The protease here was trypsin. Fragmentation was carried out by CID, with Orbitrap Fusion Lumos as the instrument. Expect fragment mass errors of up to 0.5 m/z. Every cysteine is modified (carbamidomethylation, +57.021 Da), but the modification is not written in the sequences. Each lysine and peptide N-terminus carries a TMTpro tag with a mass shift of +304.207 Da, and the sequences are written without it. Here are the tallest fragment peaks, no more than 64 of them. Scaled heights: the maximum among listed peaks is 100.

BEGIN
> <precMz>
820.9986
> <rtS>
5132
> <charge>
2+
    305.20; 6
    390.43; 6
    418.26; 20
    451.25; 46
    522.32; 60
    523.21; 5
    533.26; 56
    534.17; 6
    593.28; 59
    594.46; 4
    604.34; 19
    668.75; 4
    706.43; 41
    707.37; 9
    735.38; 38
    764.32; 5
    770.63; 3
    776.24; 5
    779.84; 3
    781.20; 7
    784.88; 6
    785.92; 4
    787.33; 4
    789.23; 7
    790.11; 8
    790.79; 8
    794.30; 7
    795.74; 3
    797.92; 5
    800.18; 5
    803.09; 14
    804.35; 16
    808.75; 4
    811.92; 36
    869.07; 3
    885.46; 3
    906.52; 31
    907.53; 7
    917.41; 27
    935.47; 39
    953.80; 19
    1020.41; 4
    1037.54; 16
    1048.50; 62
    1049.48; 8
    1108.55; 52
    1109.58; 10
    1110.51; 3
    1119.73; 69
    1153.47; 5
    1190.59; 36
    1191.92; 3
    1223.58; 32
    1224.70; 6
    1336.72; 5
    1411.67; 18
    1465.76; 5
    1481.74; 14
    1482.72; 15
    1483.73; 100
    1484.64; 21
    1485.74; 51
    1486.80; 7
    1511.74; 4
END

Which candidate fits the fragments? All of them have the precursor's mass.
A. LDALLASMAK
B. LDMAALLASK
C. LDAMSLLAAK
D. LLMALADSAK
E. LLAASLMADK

Option: C; peptide: LDAMSLLAAK. Matches (b and y ions) = 11 for A, 8 for B, 16 for C, 9 for D and 5 for E.

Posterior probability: 99%
Identified fragments: 1048.50 [b7], 522.32 [y2], 593.28 [y3], 533.26 [b2], 1108.55 [y8], 451.25 [y1], 706.43 [y4], 935.47 [b6], 735.38 [b4], 811.92 [parent-H2O++], 1190.59 [b9], 1223.58 [y9], 906.52 [y6], 917.41 [b6-H2O], 418.26 [b1], 604.34 [b3], 1037.54 [y7], 804.35 [b5-H2O], 1109.58 [y8 13C], 1049.48 [b7 13C], 794.30 [a5], 1224.70 [y9 13C], 534.17 [b2 13C], 523.21 [y2 13C], 594.46 [y3 13C]